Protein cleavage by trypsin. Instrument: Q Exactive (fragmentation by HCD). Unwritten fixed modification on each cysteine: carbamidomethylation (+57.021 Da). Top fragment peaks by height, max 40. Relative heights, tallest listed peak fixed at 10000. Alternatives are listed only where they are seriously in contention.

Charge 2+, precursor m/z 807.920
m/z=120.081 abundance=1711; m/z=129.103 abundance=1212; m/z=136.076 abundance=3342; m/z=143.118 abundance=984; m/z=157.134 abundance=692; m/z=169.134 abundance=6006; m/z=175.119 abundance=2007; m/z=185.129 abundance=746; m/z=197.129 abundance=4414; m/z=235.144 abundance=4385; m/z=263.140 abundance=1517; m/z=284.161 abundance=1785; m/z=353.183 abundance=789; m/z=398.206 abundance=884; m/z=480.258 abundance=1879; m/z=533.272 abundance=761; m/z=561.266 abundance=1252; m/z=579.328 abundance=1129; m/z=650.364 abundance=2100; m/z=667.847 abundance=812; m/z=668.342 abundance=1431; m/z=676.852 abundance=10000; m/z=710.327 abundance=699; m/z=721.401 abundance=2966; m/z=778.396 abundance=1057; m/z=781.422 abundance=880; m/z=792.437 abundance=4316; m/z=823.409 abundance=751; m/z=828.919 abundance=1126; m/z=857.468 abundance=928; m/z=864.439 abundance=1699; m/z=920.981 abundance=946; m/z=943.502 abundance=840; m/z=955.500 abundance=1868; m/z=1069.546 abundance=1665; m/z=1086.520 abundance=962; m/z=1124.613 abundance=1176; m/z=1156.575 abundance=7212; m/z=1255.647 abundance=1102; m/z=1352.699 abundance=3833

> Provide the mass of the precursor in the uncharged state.
It is 1613.825 Da, since (m/z − 1.00728) × 2 gives that value.

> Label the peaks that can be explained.
175.119  y1
480.258  y4
579.328  y5
650.364  y6
721.401  y7
792.437  y8
955.500  y9
1069.546  y10
1156.575  y11
1255.647  y12
1352.699  y13
676.852  y13^2+
263.140  b2
667.847  y13-H2O^2+
668.342  y13-NH3^2+
235.144  a2
169.134  int. VP-CO
197.129  int. VP
284.161  int. PVS
398.206  int. PVSN
561.266  int. PVSNY
120.081  immonium F
136.076  immonium Y

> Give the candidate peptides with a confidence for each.
1. YVPVSNYAAAVSAFR (0.99)

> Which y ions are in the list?
y1, y4, y5, y6, y7, y8, y9, y10, y11, y12 and y13.

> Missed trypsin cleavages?
Missed cleavages: none.

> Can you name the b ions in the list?
b2.